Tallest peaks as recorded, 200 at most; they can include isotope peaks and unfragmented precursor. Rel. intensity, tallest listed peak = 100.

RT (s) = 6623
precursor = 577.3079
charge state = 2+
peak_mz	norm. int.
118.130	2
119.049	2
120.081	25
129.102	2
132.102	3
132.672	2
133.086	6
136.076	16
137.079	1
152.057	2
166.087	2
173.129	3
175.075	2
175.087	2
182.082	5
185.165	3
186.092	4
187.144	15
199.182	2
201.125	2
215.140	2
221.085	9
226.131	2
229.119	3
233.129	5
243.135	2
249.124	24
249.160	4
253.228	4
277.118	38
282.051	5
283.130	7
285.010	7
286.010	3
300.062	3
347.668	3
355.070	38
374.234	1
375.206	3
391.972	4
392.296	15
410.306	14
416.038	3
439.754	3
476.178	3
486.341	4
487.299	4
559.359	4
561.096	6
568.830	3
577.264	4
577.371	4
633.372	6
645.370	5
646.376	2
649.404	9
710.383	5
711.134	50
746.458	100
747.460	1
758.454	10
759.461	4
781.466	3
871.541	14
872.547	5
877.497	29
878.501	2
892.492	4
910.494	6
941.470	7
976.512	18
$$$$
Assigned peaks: 120.081 (immonium F) | 132.102 (y1) | 136.076 (immonium Y) | 137.079 (immonium Y M+1) | 249.124 (a2) | 277.118 (b2) | 486.341 (y4) | 649.404 (y5) | 746.458 (y6) | 747.460 (y6 M+1) | 877.497 (y7) | 878.501 (y7 M+1)
Ranking: {"FEMPYVVRL": "99%"}
Formula: C55H84N12O13S | Error: +0.9 ppm | Taxon: Homo sapiens | Observed mass: 1152.601 Da

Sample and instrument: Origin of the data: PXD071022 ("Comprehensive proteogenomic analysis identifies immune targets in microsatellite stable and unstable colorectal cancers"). organism=Homo sapiens. Sample conditions: material: primary tumor tissue (colon); clinical group: colorectal adenocarcinoma; extract: HLA class I peptides (W6/32 immunoprecipitation). Protease digestion: not performed. The measurements were made on Orbitrap Ascend.